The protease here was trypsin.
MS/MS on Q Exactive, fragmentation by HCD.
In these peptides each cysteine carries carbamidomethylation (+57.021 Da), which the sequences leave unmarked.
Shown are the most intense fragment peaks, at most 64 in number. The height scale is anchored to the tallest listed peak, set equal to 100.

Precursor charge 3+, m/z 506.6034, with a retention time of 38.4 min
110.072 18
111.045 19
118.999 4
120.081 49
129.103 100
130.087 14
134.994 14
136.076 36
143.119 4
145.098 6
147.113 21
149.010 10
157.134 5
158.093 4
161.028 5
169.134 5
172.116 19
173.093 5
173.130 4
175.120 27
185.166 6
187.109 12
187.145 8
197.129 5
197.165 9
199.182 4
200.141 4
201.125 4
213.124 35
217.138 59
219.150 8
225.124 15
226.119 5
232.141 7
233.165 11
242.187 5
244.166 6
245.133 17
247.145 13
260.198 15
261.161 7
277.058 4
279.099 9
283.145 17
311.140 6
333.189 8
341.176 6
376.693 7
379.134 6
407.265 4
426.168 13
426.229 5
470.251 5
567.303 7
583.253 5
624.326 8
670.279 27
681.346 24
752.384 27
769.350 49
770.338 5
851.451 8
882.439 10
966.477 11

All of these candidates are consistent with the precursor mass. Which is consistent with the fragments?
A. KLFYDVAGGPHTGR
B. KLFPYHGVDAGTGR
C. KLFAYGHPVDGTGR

KLFYDVAGGPHTGR, option A.

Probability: 99%
Fragment matches: 120.081 immonium F | 136.076 immonium Y | 175.120 y_1 | 752.384 y_8 | 681.346 y_7 | 110.072 immonium H | 426.168 int FYD | 966.477 y_10 | 333.189 y_3 | 851.451 y_9 | 624.326 y_6 | 376.693 y_8²⁺ | 232.141 y_2 | 567.303 y_5 | 341.176 y_7²⁺ | 470.251 y_4 | 242.187 b_2 | 426.229 y_9²⁺ | 158.093 y_1-NH3